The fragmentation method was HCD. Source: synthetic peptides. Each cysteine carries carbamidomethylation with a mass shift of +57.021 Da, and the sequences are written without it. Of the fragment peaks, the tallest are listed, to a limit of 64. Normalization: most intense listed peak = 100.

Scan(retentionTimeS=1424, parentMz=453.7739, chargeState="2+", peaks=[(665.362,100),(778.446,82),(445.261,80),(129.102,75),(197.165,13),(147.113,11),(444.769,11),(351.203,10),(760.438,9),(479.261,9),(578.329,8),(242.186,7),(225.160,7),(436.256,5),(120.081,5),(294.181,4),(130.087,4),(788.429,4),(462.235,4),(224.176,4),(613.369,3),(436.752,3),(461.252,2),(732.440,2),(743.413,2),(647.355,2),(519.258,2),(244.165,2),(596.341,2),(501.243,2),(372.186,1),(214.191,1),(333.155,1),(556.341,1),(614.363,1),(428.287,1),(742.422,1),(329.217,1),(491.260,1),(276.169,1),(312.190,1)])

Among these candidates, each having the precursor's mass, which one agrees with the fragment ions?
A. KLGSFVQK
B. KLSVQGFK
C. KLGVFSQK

Candidate B.

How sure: 0.99
Fragment assignments:
ion	m/z
y_6	665.36
y_7	778.45
precursor-NH3²⁺	445.26
y_1-H2O	129.10
y_1	147.11
precursor-H2O²⁺	444.77
y_3	351.20
b_7	760.44
y_4	479.26
y_5	578.33
b_2	242.19
b_2-NH3	225.16
imm. F	120.08
y_2	294.18
y_1-NH3	130.09
y_4-NH3	462.24
b_2-H2O	224.18
b_6	613.37
y_4-H2O	461.25
a_7	732.44
b_7-NH3	743.41
y_6-H2O	647.36
b_6-NH3	596.34
int(SVQG)	372.19
a_2	214.19
int(QGF)	333.16
b_5	556.34
b_4	428.29
b_7-H2O	742.42
b_3	329.22
y_2-H2O	276.17
b_3-NH3	312.19